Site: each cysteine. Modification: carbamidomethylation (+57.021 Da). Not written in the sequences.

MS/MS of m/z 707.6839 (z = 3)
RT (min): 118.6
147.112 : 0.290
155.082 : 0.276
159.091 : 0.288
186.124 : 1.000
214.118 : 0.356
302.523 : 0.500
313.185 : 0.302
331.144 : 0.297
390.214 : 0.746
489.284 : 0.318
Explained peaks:
  147.11 y1
  159.09 Imm-W
  186.12 a2
  214.12 b2
  313.19 b3
  331.14 int VCA
  390.21 y3
  489.28 y4
Top candidate: NVVCAVEALDEEFGVVGWK
P(correct): 90%
Calculated mass: 2120.0248 Da; Share of listed intensity explained: 82%; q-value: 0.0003; Observed mass: 2120.030 Da

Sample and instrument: The sample is from Microbacterium sp. The sample: strain: HG3. Proteolysis was carried out with trypsin. Which instrument? Q Exactive HF.